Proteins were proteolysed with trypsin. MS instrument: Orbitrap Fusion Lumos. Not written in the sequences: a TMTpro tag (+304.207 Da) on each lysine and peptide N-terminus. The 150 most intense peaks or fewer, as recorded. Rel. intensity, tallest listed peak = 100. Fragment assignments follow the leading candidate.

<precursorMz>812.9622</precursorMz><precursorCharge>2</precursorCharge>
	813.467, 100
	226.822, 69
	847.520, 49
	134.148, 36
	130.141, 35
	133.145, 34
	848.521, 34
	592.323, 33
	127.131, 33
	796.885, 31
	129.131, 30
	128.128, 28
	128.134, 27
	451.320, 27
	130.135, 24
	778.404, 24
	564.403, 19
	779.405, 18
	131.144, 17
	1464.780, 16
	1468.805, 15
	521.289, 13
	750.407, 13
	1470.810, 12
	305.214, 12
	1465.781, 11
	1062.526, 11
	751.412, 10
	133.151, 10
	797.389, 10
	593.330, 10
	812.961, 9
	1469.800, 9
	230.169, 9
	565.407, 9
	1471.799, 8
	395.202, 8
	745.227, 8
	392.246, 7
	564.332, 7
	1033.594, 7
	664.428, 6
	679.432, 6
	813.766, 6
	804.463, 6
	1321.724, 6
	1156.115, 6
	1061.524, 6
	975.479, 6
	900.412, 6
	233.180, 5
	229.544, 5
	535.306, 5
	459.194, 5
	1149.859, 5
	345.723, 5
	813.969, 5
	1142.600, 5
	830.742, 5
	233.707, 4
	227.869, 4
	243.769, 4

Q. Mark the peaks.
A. {"451.320": "y1 +K", "564.403": "y2 +L", "679.432": "y3 +D", "847.520": "y5 +PA", "1033.594": "y6 +W", "392.246": "b1 +S", "521.289": "b2 +E", "592.323": "b3 +A", "778.404": "b4 +W", "1061.524": "b7 +PAD", "564.332": "a3", "750.407": "a4", "812.961": "p++", "305.214": "tag ion", "127.131": "tag reporter", "128.128": "tag reporter", "128.134": "tag reporter", "129.131": "tag reporter", "130.135": "tag reporter", "130.141": "tag reporter", "131.144": "tag reporter", "133.145": "tag reporter", "133.151": "tag reporter", "134.148": "tag reporter", "565.407": "y2 isotope", "593.330": "b3 isotope", "751.412": "a4 isotope", "779.405": "b4 isotope", "848.521": "y5 isotope"}

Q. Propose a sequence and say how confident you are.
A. SEAWPADLK
Estimated probability: 0.99

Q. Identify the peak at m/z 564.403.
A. m/z 564.403, ion y2, the last 2 residues (LK), charge 1+.

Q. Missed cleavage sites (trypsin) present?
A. Zero missed sites.

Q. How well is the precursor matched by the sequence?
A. m/z calculated: 812.9632. Resulting error: -1.2 ppm.